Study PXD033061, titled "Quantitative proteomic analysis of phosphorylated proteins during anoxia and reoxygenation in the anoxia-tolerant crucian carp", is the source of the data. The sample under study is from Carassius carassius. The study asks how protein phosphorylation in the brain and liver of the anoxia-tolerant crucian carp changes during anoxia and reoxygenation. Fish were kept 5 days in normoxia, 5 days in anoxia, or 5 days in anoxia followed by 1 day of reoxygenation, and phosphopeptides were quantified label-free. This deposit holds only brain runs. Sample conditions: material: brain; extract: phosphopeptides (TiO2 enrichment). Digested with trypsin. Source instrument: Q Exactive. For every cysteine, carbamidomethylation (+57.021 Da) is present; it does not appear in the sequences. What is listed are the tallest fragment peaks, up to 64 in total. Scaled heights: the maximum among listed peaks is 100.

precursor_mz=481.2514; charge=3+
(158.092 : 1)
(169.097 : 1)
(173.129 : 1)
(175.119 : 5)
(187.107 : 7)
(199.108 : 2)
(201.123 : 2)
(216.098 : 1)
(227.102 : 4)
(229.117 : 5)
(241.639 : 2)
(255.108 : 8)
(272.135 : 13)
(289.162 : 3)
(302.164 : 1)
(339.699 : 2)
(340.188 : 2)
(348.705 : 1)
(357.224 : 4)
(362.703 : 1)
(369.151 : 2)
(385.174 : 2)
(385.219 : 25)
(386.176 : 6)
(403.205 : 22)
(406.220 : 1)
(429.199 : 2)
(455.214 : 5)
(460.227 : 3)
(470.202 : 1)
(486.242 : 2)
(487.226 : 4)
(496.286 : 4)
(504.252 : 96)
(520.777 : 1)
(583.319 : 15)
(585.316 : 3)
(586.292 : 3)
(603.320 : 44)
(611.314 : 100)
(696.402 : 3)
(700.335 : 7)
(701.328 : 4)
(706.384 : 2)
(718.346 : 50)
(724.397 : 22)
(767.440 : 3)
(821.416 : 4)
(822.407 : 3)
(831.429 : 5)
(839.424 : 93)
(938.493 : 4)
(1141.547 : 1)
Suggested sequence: DRLPELDVTNNR
Conf.: 0.99
Mods: none | Precursor error: +0.2 ppm | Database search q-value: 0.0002
Peak assignments: 158.092: y_1-NH3, 173.129: internal-VT-CO, 175.119: y_1, 199.108: internal-PE-CO, 201.123: internal-VT, 216.098: internal-TN, 227.102: internal-PE, 229.117: internal-LD, 241.639: b_4++, 255.108: b_2-NH3, 272.135: b_2, 289.162: y_2, 302.164: y_5++, 340.188: internal-LPE, 357.224: a_3, 362.703: b_6++, 385.219: b_3, 386.176: y_3-NH3, 403.205: y_3, 455.214: internal-PELD, 486.242: y_4-H2O, 487.226: y_4-NH3, 496.286: internal-RLPE, 504.252: y_4, 583.319: a_5, 585.316: y_5-H2O, 586.292: y_5-NH3, 603.320: y_5, 611.314: b_5, 696.402: a_6, 700.335: y_6-H2O, 706.384: b_6-H2O, 718.346: y_6, 724.397: b_6, 821.416: b_7-H2O, 831.429: y_7, 839.424: b_7, 938.493: b_8